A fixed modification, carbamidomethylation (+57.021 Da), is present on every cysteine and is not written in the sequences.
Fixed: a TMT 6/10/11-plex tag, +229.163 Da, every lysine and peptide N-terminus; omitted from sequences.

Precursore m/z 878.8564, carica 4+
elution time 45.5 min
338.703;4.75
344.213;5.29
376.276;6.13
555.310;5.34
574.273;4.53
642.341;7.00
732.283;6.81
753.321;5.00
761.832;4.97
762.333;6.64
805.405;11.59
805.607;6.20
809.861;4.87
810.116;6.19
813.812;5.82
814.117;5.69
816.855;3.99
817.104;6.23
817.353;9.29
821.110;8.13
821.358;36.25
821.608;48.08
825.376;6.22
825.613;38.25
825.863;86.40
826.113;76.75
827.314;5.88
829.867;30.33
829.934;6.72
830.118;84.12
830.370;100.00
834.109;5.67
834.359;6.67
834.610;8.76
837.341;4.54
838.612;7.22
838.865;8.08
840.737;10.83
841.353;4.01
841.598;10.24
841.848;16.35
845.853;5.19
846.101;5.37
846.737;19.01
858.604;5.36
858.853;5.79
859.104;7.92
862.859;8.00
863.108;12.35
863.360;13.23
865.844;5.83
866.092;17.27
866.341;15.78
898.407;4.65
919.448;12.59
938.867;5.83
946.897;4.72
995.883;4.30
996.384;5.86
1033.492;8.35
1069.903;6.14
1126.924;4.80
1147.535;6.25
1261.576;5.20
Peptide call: NPNSYNNNNNM(+15.99)NSYYSHNS(+79.97)S(+79.97)DYHK (30%); alternatively NPNSYNNNNNM(+15.99)NSYYS(+79.97)HNSS(+79.97)DYHK (20%); alternatively NPNSYNNNNNM(+15.99)NSYYS(+79.97)HNS(+79.97)SDYHK (20%); alternatively NPNSYNNNNNM(+15.99)NSYYSHNSS(+79.97)DY(+79.97)HK (5%); alternatively something else (25%)
Observed mass: 3511.396 Da
Peak assignments (best match): y3++ (338.703) | b1+ (344.213) | y1+ (376.276) | b3+ (555.310) | b4+ (642.341) | y9++ (732.283) | b5+ (805.405) | y10++ (813.812) | y17+++ (827.314) | p-CH4SO++++ (862.859) | p-CH4SO++++ M+1 (863.108) | p-CH4SO++++ M+2 (863.360) | b6+ (919.448) | y12++ (938.867) | y13-H3PO4++ (946.897) | y13++ (995.883) | y13++ M+1 (996.384) | b7+ (1033.492) | b8+ (1147.535) | b9+ (1261.576)

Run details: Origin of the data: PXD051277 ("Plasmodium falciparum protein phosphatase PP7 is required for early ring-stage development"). Material from Plasmodium falciparum 3D7 was analysed. Conditions of this sample: strain: 3D7 DiCre PP7-HA:loxP; material: schizonts (saponin-lysed parasite pellet); medium: RPMI 1640 with Albumax II in human erythrocytes; extract: SMOAC phosphopeptide enrichment, basic reversed-phase fractionation; tmt channels: vehicle (DMSO) vs rapamycin-induced PP7 disruption, 5 each; fraction: fraction 4. The protein sample was treated with trypsin for digestion. Which instrument and fragmentation? Orbitrap Eclipse and CID.